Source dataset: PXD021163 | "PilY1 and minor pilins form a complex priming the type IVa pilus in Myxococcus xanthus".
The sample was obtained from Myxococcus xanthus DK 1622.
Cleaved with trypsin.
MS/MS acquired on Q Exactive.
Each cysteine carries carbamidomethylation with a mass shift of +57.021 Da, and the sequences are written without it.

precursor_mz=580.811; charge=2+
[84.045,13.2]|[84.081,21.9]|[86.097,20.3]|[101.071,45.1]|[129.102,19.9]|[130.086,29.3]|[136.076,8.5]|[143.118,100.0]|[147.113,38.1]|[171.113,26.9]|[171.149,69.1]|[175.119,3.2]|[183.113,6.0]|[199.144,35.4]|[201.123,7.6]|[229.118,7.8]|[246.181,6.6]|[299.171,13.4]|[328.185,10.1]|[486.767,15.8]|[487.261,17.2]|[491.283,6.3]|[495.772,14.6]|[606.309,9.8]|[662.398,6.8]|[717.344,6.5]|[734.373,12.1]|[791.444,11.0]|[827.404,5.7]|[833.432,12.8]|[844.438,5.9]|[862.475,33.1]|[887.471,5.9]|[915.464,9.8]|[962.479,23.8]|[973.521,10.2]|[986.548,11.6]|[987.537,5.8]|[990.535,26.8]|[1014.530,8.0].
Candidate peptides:
* VVEVQDSSAVK - 0.99
Mods: none | Calculated monoisotopic mass: 1159.6085 Da | Bonds covered: 7 of 10 | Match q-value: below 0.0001 | Protein match: enoyl-[acyl-carrier-protein] reductase (MXAN_0845, Q1DE16) | Observed mass: 1159.607 Da
Fragment matches: 147.113: y1 | 246.181: y2 | 491.283: y5 | 606.309: y6 | 734.373: y7 | 833.432: y8 | 962.479: y9 | 199.144: b2 | 328.185: b3 | 129.102: y1-H2O | 130.086: y1-NH3 | 717.344: y7-NH3 | 171.149: a2 | 84.045: immonium E-H2O | 84.081: immonium K-NH3 | 101.071: immonium Q
Looks chimeric with: GIQAERPYVK (2+, m/z 580.82): 171.113: b2 | 299.171: b3 | 662.398: y5 | 791.444: y6 | 862.475: y7 | 915.464: b8 | 990.535: y8 | 1014.530: b9